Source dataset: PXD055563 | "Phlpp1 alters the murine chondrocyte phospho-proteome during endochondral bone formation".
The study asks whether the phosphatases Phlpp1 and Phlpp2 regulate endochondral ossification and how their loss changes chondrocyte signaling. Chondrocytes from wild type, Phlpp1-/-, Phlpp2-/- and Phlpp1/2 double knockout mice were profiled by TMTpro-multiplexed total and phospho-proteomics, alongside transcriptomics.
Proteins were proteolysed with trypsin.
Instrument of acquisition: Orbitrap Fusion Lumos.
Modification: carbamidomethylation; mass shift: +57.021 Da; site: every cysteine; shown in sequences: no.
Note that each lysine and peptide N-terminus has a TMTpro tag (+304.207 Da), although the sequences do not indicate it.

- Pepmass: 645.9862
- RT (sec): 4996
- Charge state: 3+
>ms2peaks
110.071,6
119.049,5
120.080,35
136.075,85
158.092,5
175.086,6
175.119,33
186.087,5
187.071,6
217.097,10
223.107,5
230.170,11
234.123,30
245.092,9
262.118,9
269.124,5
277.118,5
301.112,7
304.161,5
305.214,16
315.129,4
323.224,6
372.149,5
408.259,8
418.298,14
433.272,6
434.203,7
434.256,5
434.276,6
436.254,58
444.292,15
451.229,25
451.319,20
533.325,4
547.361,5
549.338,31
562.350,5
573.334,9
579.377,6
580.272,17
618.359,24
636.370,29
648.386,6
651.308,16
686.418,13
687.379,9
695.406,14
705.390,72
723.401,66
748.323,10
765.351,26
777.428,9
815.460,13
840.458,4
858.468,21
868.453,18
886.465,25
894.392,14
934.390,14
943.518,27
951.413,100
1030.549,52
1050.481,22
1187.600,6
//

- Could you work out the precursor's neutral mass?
  Result 1934.937 Da; calc: (m/z − 1.00728) × 3.

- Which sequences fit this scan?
  MISSYVGENAEFER (prob. 99%)

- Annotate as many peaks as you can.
  175.119: y1, 304.161: y2, 451.229: y3, 580.272: y4, 651.308: y5, 765.351: y6, 894.392: y7, 951.413: y8, 1050.481: y9, 436.254: b1, 549.338: b2, 636.370: b3, 723.401: b4, 886.465: b5, 158.092: y1-17, 434.203: y3-17, 748.323: y6-17, 934.390: y8-17, 618.359: b3-18, 705.390: b4-18, 868.453: b5-18, 408.259: a1, 695.406: a4, 858.468: a5, 186.087: int. NA, 187.071: int. GE, 277.118: int. EF, 301.112: int. GEN, 315.129: int. ENA, 372.149: int. GENA, 120.080: immonium F, 136.075: immonium Y, 305.214: cleaved tag